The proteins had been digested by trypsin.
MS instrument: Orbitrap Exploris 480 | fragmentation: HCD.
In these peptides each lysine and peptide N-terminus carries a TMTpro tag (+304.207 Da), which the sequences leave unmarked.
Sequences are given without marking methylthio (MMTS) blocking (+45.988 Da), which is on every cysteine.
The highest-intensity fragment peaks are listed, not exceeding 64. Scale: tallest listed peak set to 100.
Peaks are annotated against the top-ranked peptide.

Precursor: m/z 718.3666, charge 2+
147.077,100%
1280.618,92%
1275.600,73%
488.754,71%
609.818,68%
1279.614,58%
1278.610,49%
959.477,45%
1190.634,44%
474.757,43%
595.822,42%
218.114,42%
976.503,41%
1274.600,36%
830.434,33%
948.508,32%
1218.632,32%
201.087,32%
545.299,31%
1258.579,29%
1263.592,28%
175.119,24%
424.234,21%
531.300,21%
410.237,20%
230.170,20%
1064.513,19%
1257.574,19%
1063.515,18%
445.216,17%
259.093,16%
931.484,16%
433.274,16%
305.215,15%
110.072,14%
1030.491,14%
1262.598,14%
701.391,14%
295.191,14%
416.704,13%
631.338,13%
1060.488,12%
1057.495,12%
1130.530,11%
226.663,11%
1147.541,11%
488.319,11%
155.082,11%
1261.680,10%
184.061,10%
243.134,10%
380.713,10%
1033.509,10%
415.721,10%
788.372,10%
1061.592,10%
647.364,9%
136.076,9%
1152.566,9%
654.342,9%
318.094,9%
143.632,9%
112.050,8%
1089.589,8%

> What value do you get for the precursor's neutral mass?
It comes to 1434.719 Da, via (m/z − 1.00728) × 2.

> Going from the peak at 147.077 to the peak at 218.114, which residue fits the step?
Gap of 71.037 observed, consistent with residue mass 71.037 for alanine (A).

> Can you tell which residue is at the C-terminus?
Q, glutamine.

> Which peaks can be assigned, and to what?
y1 +Q (147.077); y2 +A (218.114); b1 +Q (433.274); b4++ +REE (424.234); b5 +E (976.503); b5++ (488.754); b6 +I (1089.589); b6++ (545.299); b7 +E (1218.632); b7++ (609.818); y2-NH3 (201.087); b3-NH3 (701.391); b4-NH3 (830.434); b4-NH3++ (415.721); b5-NH3 (959.477); a5 (948.508); a6 (1061.592); a7 (1190.634); tag ion (305.215)

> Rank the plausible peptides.
QREEEIEAQ
Conf.: 0.99
Close rivals: -